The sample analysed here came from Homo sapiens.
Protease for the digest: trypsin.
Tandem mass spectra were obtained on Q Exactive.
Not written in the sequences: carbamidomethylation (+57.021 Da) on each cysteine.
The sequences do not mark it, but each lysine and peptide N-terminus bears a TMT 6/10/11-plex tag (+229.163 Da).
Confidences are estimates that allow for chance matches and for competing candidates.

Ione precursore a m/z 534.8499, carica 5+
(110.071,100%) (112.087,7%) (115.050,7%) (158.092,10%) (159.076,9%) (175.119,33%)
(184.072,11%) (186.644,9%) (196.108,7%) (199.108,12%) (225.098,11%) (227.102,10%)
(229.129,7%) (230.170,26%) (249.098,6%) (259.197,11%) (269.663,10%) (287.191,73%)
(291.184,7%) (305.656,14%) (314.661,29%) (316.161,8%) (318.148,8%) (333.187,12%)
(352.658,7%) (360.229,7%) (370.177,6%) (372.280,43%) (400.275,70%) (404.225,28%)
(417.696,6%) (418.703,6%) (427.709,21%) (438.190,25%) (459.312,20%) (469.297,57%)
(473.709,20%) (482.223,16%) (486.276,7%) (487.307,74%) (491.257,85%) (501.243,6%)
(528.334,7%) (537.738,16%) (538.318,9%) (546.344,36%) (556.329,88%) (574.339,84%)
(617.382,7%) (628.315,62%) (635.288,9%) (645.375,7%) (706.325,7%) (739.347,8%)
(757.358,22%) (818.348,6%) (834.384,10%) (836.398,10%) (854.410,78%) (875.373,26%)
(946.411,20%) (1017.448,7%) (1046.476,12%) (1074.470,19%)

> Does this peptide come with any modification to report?
Yes, as follows: phosphorylation on S9.

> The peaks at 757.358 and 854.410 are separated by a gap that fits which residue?
The observed gap, 97.052, agrees with the residue mass of proline (P), 97.053.

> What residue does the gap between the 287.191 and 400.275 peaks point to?
The step is 113.084; leucine or isoleucine (L/I) has residue mass 113.084 and matches it.

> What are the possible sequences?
{"GLSSAGGGS[Phospho]PHREDAQPEHSASAR": "very strong"}

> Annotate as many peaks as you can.
y1 (175.119), y3 (333.187), y4 (404.225), y5 (491.257), y6 (628.315), y6^2 (314.661), y7 (757.358), y8 (854.410), y8^2 (427.709), b1 (287.191), b2 (400.275), b3 (487.307), b4 (574.339), b5 (645.375), y1-17 (158.092), y2-17 (229.129), y3-17 (316.161), y6-18^2 (305.656), y7-18 (739.347), y7-18^2 (370.177), y8-18 (836.398), y8-18^2 (418.703), b3-18 (469.297), b4-18 (556.329), a1 (259.197), a2 (372.280), a3 (459.312), a4 (546.344), a5 (617.382), GG internal (115.050), SA internal (159.076), PE-28 internal (199.108), HS internal (225.098), PE internal (227.102), PHRED internal (635.288), PHREDA internal (706.325), imm H (110.071), imm R-17 (112.087), tag ion (230.170)

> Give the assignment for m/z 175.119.
The identity of the m/z 175.119 peak is y1: the last residue (R), charge 1+.

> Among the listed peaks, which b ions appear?
b1, b2, b3, b4 and b5.